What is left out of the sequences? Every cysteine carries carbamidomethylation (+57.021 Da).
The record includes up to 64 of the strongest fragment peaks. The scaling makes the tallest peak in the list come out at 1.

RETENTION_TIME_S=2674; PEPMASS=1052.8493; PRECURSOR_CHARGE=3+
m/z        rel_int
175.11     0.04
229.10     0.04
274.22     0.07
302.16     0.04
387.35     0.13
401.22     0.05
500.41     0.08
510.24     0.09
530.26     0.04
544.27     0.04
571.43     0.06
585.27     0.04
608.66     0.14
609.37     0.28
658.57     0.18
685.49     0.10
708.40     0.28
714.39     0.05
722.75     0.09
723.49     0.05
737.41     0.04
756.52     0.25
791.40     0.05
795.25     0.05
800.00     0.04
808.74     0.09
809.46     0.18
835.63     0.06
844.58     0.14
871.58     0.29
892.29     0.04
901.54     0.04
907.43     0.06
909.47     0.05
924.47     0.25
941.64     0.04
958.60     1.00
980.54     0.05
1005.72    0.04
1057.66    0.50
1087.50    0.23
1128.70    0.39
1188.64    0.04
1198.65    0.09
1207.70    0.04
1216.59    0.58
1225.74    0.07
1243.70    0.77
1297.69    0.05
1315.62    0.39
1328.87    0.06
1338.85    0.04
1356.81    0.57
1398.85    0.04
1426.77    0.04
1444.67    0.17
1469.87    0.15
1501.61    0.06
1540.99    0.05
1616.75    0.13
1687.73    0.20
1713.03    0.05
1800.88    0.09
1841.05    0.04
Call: DAGHEVVTDYEVEGDALLDAVSDANALIVR
Estimated confidence: near certain
Runners-up: none close
PTMs: none; Calculated monoisotopic mass: 3155.5259 Da; Error: +0.1 ppm; Matched intensity: 91%; Backbone bonds with an ion: 25 of 29; Observed mass: 3155.526 Da; Order not fixed by the main ion series: D1-E5
Ions assigned:
* 175.11 = y1
* 274.22 = y2
* 387.35 = y3
* 500.41 = y4
* 510.24 = b5
* 544.27 = b10++
* 571.43 = y5
* 608.66 = b11++
* 609.37 = b6
* 658.57 = b12++
* 685.49 = y6
* 708.40 = b7
* 722.75 = b13++
* 756.52 = y7
* 791.40 = b8-H2O
* 800.00 = b15-H2O++
* 808.74 = b15++
* 809.46 = b8
* 835.63 = b16-H2O++
* 844.58 = b16++
* 871.58 = y8
* 924.47 = b9
* 941.64 = y9-NH3
* 958.60 = y9
* 1057.66 = y10
* 1087.50 = b10
* 1128.70 = y11
* 1188.64 = a11
* 1198.65 = b11-H2O
* 1216.59 = b11
* 1225.74 = y12-H2O
* 1243.70 = y12
* 1297.69 = b12-H2O
* 1315.62 = b12
* 1338.85 = y13-H2O
* 1356.81 = y13
* 1426.77 = b13-H2O
* 1444.67 = b13
* 1469.87 = y14
* 1501.61 = b14
* 1540.99 = y15
* 1616.75 = b15
* 1687.73 = b16
* 1713.03 = y17
* 1800.88 = b17

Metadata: Sample conditions: run type: fraction series; organism: Candidatus Nanohaloarchaeum antarcticus with Halorubrum lacusprofundi (enrichment co-culture); material: cells (whole cell protein extract); extract: SDS-PAGE gel slice, in-gel trypsin digest; fraction: gel slice 52-95 kDa. Proteins were digested with trypsin. Tandem mass spectra were obtained on Orbitrap Fusion Lumos. Fragments were measured at unit resolution, so match them within 0.5 m/z.